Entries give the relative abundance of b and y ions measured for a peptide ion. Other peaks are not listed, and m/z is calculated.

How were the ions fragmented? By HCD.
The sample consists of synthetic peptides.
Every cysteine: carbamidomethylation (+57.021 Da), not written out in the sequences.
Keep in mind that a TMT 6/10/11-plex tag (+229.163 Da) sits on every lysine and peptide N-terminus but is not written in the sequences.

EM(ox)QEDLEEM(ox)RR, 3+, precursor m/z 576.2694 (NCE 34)
166.1137:3 y2++
175.1190:22 y1
239.6314:21 y3++
304.1527:16 y4++
331.2201:13 y2
359.2128:7 b1
368.6740:1 y5++
425.2160:100 y6++
482.7295:16 y7++
506.2482:6 b2
611.2800:2 y9++
634.3068:9 b3
736.3406:2 y5
763.3494:7 b4
776.8447:3 b10++
878.3763:26 b5
1120.5029:3 b7
1249.5455:2 b8

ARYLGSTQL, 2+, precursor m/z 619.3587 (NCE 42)
132.1019:100 y1
260.1605:27 y2
301.2073:52 b1
361.2082:6 y3
367.2315:25 b4++
395.7423:48 b5++
439.2583:62 b6++
457.3084:46 b2
489.7821:58 b7++
505.2617:4 y5
553.8114:50 b8++
618.3457:4 y6
620.3718:38 b3
733.4558:8 b4
790.4773:17 b5
877.5093:21 b6
937.5101:4 y8
978.5570:17 b7
1106.6156:4 b8

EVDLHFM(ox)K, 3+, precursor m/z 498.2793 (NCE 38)
335.6934:1 y3++
359.2128:9 b1
376.2757:18 y1
404.2229:9 y4++
412.2292:14 b5++
458.2812:6 b2
460.7649:4 y5++
485.7634:2 b6++
523.3112:9 y2
573.3082:100 b3
670.3796:11 y3
686.3922:49 b4
823.4511:3 b5

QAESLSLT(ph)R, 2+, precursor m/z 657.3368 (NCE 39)
175.1190:100 y1
358.2288:86 b1
429.2659:35 b2
558.3085:53 b3
645.3405:77 b4
758.4246:59 b5
845.4566:64 b6
958.5406:6 b7

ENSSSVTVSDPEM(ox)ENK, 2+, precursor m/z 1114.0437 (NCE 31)
359.2128:7 b1
376.2757:6 y1
473.2557:4 b2
490.3187:7 y2
560.2878:4 b3
619.3613:4 y3
647.3198:6 b4
734.3518:11 b5
766.3967:4 y4
833.4202:19 b6
934.4679:17 b7
992.4920:60 y6
1033.5364:18 b8
1107.5189:3 y7
1120.5684:8 b9
1194.5510:13 y8
1235.5953:100 b10
1293.6194:5 y9
1394.6671:9 y10
1461.6907:5 b12
1493.7355:2 y11
1580.7676:2 y12